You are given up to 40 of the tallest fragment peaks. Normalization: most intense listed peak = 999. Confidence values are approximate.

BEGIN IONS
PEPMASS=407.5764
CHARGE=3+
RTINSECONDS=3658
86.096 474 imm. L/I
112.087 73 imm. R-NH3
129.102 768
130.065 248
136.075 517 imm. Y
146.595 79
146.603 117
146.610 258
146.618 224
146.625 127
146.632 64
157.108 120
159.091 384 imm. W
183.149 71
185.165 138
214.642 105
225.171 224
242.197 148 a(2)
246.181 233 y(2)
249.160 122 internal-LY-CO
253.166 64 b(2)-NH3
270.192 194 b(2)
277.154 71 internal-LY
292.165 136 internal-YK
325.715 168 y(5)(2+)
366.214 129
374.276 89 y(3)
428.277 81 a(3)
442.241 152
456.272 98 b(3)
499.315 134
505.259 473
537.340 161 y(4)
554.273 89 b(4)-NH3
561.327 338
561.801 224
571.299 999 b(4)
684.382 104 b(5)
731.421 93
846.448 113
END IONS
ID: RLWDLYKKV
Match confidence: 99%
Modified residues: none
Elemental formula: C59H93N15O13
Calculated monoisotopic mass: 1219.7077 Da
Precursor error: -0.3 ppm
Protein: Cryptochrome-2 (CRY2, Q49AN0)
Position in protein: 287-295
Measured neutral mass: 1219.707 Da
Stretches of unproven order: R1-L2, K8-V9

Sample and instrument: The sample was sourced from Homo sapiens. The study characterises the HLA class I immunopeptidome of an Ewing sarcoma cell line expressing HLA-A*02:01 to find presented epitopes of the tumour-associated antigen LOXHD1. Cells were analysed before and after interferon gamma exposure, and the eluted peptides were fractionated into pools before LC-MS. These are peptides measured without any protease digest. Fragmentation by HCD; spectra measured on Orbitrap Fusion.